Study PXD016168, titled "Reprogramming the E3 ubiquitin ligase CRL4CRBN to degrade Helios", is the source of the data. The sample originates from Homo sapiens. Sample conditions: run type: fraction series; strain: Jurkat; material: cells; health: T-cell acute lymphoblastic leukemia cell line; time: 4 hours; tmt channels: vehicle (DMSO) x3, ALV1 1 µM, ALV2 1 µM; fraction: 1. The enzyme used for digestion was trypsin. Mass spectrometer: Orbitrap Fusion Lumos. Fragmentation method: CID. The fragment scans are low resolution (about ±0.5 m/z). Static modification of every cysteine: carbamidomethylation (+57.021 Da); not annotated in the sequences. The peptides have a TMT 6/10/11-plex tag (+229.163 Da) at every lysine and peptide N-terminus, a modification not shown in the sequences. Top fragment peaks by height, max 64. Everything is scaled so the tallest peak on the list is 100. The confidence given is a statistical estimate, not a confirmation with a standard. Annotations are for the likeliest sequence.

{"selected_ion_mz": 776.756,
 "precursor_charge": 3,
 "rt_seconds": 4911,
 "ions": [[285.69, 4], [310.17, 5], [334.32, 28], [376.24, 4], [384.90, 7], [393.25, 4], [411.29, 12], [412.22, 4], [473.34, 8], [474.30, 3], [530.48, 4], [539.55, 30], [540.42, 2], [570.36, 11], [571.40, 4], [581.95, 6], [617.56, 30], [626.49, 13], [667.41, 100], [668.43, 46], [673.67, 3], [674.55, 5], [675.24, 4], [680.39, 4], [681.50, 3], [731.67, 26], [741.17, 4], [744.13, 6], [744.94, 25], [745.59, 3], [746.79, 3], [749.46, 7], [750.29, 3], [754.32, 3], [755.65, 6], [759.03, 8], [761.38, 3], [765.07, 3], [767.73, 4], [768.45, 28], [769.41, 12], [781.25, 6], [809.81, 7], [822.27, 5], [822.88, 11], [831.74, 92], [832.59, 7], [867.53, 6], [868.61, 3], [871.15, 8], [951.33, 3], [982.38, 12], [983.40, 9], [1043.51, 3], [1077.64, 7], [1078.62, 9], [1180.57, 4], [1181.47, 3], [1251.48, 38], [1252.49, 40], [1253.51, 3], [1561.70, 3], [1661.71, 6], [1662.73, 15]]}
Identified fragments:
667.41 → y(4)+
831.74 → b(14)++
668.43 → y(4)+ isotope
1251.48 → b(10)+
539.55 → y(8)++
768.45 → y(5)+
334.32 → y(4)++
731.67 → b(12)++
626.49 → b(10)++
982.38 → b(7)+
769.41 → y(5)+ isotope
570.36 → y(3)+
822.88 → b(14)-H2O++ or b(14)-NH3++
983.40 → b(7)+ isotope
473.34 → y(2)+
384.90 → y(5)++
1077.64 → y(8)+
1661.71 → b(14)+
867.53 → y(6)+
285.69 → y(3)++
571.40 → y(3)+ isotope
1180.57 → b(9)+
376.24 → y(1)+
1181.47 → b(9)+ isotope
868.61 → y(6)+ isotope
474.30 → y(2)+ isotope
Suggested sequence: NTSSSM[+15.9949]EPTAPLVTPPPK
How sure: 0.99
Modifications: oxidation on M6
Formula: C96[13C]8H172N22[15N]2O33S
Source protein: Tudor and KH domain-containing protein (TDRKH, Q9Y2W6)
Location: 239-256
Species: Homo sapiens
Order not fixed by the main ion series: N1-E7, P8-T9, P11-L12